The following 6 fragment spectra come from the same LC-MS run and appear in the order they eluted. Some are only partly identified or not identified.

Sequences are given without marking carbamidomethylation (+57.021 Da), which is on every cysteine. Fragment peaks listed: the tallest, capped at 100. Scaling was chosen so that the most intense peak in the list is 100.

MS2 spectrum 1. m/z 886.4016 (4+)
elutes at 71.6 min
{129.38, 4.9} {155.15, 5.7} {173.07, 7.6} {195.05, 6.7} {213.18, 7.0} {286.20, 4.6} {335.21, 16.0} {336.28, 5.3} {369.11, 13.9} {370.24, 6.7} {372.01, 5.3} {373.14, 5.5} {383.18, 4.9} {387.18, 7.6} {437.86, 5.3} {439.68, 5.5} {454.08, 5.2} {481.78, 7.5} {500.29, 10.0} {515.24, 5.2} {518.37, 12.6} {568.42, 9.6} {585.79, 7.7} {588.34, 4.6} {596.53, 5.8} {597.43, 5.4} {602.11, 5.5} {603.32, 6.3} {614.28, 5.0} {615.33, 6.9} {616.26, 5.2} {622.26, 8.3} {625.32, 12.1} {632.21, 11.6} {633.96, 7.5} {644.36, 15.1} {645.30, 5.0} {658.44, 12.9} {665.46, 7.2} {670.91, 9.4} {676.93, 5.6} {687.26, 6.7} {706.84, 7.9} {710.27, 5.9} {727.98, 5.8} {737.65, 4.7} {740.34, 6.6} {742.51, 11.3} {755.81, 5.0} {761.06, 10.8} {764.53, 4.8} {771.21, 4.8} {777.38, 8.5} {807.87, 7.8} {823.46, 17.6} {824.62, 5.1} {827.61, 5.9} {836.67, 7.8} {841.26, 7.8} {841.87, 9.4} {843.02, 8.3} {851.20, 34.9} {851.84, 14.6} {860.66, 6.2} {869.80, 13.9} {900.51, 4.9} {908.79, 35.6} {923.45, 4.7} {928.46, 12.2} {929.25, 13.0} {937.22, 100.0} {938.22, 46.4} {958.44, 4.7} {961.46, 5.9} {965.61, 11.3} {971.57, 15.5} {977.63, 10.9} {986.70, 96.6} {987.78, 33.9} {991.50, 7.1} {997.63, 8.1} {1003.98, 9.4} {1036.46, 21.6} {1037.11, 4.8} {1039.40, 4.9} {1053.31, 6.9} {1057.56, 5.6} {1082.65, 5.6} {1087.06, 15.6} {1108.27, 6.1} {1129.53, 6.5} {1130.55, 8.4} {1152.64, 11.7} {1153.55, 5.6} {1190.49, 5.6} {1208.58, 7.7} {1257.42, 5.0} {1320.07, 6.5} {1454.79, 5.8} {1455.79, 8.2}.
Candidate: EGVTMNPGTAGGGLETVVGN[Deamidated]GCAFLANSHVGHDCR [low, 55%] or EGVTMNPGTAGGGLETVVGNGCAFLAN[Deamidated]SHVGHDCR [very low, 35%]
Interpreted peaks under the best match: b_3 286.20; y_2 335.21; b_4 387.18; b_5-H2O 500.29; b_5 518.37; b_6-NH3 615.33; y_17+++ 625.32; b_6 632.21; y_5 644.36; y_5 M+1 645.30; y_18+++ 658.44; y_13++ 742.51; b_17-H2O++ 777.38; y_15++ 851.20; y_16++ 908.79; y_17++ 937.22; b_10 958.44; y_29+++ 971.57; y_18-H2O++ 977.63; y_18++ 986.70; b_11-H2O 997.63; y_19++ 1036.46; b_13 1129.53; b_24-H2O++ 1130.55; y_10 1152.64; y_10 M+1 1153.55; b_16-H2O 1454.79; b_16-NH3 1455.79

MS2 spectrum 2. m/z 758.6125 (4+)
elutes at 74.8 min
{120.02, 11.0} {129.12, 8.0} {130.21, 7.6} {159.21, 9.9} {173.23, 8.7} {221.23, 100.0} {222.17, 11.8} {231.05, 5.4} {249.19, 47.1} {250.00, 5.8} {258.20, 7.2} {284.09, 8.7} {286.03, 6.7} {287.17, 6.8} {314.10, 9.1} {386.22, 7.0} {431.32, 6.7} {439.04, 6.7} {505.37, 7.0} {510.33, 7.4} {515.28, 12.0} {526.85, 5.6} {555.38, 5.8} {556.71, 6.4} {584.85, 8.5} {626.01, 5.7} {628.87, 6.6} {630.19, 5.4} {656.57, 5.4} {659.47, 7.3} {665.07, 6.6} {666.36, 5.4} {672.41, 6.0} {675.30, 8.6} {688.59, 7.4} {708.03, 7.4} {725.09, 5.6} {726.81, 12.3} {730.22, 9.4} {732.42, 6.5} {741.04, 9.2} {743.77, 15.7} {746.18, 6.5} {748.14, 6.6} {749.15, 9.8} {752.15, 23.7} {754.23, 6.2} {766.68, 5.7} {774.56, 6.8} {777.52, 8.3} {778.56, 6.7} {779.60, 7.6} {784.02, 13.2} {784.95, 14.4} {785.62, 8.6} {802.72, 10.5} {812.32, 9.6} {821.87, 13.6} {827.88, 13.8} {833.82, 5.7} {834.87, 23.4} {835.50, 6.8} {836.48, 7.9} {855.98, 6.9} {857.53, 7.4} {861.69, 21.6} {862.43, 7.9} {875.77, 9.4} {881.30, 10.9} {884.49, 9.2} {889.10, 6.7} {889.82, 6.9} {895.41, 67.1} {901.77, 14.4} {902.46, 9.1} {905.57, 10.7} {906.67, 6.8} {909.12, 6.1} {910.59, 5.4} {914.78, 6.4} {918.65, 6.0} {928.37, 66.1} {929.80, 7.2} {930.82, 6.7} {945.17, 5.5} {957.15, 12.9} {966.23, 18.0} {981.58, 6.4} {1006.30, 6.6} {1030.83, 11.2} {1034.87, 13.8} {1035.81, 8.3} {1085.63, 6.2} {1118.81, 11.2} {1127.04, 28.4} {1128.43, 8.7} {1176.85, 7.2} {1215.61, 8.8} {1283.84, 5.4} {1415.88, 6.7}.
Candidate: TFVTTEVGQHQMWAAQYFKFDEPNR as its M+1 isotope [very high, 99%]
Interpreted peaks: imm. F 120.02; imm. W 159.21; a_2 221.23; b_2 249.19; y_4++ 258.20; y_3 386.22; b_4-H2O 431.32; y_4 515.28; y_8++ 526.85; y_5 630.19; y_12++ 743.77; b_19+++ or y_18+++ 752.15; y_6 777.52; y_19+++ 784.95; b_8 835.50; y_13++ 836.48; y_21+++ 861.69; y_22+++ 895.41; y_7 905.57; y_7 M+1 906.67; y_23+++ 928.37; y_15-H2O++ 957.15; y_15++ 966.23; y_16++ 1034.87; y_18++ 1127.04; y_19++ 1176.85; y_9 1215.61

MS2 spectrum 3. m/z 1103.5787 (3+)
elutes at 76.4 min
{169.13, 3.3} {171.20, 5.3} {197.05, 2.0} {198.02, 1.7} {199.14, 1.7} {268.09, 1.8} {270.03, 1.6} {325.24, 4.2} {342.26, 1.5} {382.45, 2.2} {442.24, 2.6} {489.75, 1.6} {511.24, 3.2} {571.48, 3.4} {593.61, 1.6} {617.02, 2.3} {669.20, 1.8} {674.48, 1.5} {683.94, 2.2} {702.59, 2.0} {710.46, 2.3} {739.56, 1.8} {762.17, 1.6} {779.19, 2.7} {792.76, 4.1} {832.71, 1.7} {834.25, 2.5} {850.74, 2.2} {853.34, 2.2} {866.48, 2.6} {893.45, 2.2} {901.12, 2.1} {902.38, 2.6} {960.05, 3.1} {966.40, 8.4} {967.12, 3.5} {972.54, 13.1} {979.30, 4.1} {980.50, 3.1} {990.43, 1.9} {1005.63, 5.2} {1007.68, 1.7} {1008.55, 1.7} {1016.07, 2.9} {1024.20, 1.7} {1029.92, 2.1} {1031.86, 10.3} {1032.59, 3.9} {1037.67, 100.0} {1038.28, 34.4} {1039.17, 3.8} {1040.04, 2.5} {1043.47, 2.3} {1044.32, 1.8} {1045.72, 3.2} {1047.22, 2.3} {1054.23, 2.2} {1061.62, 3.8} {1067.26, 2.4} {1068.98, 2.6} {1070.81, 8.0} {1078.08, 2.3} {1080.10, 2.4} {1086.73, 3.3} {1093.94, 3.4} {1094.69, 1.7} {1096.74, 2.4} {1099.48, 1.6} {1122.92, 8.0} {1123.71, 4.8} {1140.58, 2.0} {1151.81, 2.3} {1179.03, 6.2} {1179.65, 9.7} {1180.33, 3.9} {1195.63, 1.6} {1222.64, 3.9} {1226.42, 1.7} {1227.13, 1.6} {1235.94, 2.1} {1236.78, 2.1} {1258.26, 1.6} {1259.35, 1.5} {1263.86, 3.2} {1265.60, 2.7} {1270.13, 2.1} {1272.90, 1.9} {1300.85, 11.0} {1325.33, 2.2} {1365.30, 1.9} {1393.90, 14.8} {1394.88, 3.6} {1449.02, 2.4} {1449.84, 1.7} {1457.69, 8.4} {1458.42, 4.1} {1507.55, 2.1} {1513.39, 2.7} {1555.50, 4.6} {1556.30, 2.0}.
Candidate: VVPVQGEEILSAEEAAKREPNYLVDEIGPR as its M+1 isotope [moderate, 70%] or VVPVQGEEILSAEEAAKREPN[Deamidated]YLVDEIGPR [very low, 15%]
Interpreted peaks under the best match: a_2 171.20; y_4 442.24; y_5 571.48; y_17++ 979.30; y_28+++ 1037.67; y_9 1061.62; b_20++ 1067.26; y_20++ 1122.92; b_11 1151.81; y_21++ 1179.03; b_12 1222.64; y_22++ 1235.94; y_26++ 1457.69; y_28++ 1555.50

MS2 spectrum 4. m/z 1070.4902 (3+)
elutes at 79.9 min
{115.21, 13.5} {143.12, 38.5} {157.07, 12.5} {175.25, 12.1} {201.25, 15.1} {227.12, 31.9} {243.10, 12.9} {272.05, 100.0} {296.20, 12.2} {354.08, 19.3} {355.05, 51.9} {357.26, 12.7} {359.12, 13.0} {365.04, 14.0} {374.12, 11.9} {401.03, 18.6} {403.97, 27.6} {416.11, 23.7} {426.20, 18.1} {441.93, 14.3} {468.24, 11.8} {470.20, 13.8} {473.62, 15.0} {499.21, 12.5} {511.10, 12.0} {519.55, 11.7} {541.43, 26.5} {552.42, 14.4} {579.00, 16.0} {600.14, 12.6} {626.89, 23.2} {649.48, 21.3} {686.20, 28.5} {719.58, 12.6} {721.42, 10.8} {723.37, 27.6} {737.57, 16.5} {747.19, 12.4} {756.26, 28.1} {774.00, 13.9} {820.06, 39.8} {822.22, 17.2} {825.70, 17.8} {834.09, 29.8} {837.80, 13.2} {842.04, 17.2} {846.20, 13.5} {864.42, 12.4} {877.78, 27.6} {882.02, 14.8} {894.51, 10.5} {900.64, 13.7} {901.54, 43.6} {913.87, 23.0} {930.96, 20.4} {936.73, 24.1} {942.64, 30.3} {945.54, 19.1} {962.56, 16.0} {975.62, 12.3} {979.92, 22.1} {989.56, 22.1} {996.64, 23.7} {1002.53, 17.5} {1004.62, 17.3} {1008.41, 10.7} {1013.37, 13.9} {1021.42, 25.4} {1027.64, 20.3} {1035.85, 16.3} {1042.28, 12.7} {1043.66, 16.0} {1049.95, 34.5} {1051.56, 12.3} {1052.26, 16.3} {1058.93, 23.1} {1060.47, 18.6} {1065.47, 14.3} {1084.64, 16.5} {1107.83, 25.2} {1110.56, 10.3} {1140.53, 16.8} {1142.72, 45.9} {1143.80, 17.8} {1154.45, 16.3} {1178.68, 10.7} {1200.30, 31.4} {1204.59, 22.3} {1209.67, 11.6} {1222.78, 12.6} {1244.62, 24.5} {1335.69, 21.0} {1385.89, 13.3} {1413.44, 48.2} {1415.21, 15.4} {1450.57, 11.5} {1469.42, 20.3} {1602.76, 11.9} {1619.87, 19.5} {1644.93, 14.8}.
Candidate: AAELPEQADAPDEIDESITRVPFEDDGAAH as its M+1 isotope [very low, 35%]
Interpreted peaks: b_2 143.12; y_2 227.12; b_3 272.05; y_4 355.05; y_5 470.20; b_7-H2O 721.42; y_17++ 936.73; b_19-H2O++ 989.56; b_10 996.64; y_19++ 1058.93; y_21++ 1142.72; y_22++ 1200.30; b_14 1450.57; y_27++ 1469.42

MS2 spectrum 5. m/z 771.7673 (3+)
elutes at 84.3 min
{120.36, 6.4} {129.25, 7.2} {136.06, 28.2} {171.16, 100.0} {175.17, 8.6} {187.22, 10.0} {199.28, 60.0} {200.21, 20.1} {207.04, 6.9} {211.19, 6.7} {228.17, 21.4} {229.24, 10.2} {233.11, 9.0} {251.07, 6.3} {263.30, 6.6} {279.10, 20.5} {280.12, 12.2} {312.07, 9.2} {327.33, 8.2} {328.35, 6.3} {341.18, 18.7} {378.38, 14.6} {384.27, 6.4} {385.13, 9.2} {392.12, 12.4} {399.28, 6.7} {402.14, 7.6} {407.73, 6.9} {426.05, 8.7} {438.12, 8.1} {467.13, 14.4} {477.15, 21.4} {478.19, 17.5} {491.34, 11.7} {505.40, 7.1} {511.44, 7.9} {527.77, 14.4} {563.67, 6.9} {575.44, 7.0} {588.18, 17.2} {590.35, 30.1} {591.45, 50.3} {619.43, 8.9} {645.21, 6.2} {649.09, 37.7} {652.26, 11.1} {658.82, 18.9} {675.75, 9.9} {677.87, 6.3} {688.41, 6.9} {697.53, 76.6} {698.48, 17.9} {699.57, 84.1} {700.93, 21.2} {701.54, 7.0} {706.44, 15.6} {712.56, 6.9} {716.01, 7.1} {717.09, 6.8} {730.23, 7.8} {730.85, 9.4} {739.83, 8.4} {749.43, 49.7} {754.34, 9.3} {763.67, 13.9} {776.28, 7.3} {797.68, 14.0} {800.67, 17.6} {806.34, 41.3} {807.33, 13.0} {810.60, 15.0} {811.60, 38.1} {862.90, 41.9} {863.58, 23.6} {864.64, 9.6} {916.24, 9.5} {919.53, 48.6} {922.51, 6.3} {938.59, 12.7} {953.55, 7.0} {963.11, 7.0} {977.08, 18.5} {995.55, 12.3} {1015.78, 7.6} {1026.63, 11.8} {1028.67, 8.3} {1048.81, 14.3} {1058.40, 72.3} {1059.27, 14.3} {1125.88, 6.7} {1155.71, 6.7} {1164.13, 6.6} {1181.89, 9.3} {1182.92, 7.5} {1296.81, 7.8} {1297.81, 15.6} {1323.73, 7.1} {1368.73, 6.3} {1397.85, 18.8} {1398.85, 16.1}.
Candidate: VVYDLINVTN[Deamidated]GDAKLPQALIR [very high, 99%]
Interpreted peaks: imm. Y 136.06; a_2 171.16; y_1 175.17; b_2 199.28; y_3-NH3 384.27; b_4 477.15; y_9++ 505.40; b_5 590.35; y_11++ 591.45; y_12++ 649.09; b_13++ 688.41; y_6 697.53; y_6 M+1 698.48; y_13++ 699.57; y_15++ 806.34; y_7 810.60; y_16++ 862.90; y_8 938.59; y_19++ 1058.40; y_11 1181.89; y_11 M+1 1182.92; y_12 1296.81; y_13 1397.85; y_13 M+1 1398.85

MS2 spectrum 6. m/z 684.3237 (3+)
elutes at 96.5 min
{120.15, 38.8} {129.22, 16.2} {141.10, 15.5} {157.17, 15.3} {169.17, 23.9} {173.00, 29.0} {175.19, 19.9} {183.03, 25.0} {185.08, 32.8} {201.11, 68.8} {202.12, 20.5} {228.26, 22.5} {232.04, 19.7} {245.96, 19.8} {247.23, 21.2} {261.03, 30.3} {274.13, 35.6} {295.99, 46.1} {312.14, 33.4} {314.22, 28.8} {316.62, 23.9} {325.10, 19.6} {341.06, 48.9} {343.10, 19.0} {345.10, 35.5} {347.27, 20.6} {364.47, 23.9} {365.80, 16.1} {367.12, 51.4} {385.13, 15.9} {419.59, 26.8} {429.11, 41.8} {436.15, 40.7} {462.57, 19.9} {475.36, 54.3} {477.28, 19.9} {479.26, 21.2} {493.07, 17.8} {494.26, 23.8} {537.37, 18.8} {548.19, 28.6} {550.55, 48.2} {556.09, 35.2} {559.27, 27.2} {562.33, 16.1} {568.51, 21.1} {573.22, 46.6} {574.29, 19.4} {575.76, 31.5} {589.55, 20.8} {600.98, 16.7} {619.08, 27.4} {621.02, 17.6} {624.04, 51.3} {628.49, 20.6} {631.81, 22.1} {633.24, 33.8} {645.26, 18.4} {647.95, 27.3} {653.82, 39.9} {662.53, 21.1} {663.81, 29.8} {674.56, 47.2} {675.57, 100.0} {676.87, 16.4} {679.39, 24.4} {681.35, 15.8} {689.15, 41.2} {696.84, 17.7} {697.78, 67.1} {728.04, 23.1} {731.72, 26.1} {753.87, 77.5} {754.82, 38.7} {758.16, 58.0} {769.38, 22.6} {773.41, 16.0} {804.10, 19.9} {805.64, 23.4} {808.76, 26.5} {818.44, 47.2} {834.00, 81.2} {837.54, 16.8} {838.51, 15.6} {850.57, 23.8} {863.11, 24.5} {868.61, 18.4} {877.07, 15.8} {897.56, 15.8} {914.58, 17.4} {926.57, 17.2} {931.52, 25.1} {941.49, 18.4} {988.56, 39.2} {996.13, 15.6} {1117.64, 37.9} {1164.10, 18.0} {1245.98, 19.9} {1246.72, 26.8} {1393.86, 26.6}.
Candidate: EALACLFEEGLEN[Deamidated]VYHR [very high, 98%]
Interpreted peaks: imm. F 120.15; y_1 175.19; b_2 201.11; y_2 312.14; b_3 314.22; y_3 475.36; y_9++ 559.27; y_10++ 624.04; y_11++ 697.78; y_12++ 753.87; y_6 818.44; y_13++ 834.00; y_7 931.52; y_8 988.56; y_9 1117.64; y_10 1246.72

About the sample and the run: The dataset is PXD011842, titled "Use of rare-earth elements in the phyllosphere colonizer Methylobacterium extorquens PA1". Sample origin: Methylorubrum extorquens PA1. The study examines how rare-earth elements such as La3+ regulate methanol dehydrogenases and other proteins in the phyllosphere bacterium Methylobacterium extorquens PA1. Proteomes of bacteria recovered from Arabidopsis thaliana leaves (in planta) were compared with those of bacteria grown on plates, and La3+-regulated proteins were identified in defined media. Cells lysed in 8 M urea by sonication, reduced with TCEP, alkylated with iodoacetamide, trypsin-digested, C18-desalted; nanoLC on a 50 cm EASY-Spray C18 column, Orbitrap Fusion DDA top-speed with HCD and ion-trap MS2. Experimental condition: strain: PA1; material: bacterial cells. Digested with trypsin. Spectra were acquired by HCD fragmentation; the instrument was Orbitrap Fusion. Fragment masses are of low resolution, good to about 0.5 m/z.